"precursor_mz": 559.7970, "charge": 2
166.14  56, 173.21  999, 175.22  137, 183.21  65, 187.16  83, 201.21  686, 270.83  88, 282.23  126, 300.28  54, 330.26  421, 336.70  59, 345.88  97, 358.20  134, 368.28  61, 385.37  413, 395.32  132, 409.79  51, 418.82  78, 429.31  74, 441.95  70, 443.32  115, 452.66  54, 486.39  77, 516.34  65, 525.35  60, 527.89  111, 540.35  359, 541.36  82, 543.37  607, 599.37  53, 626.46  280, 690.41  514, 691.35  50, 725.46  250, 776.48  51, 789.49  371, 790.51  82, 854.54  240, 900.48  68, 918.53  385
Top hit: SLEVM[+15.9949]GTPIR (prob. 0.99)
Theoretical neutral mass: 1117.5801 Da
Matched intensity: 69%
Neutral mass: 1117.579 Da
Peak labels: 175.22 [y1], 385.37 [y3], 486.39 [y4], 543.37 [y5], 690.41 [y6], 345.88 [y6(2+)], 789.49 [y7], 395.32 [y7(2+)], 918.53 [y8], 516.34 [y9(2+)], 201.21 [b2], 330.26 [b3], 429.31 [b4], 368.28 [y3-NH3], 525.35 [y5-H2O], 900.48 [y8-H2O], 183.21 [b2-H2O], 173.21 [a2], 691.35 [y6 M+1], 790.51 [y7 M+1]

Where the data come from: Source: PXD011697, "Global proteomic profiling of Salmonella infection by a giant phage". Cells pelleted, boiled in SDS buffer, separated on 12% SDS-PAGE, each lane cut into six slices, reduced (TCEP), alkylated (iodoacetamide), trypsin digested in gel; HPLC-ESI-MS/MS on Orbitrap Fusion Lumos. Proteins were subjected to digestion with trypsin. Spectrometer: Orbitrap Fusion Lumos. Fragments were measured at unit resolution, so match them within 0.5 m/z.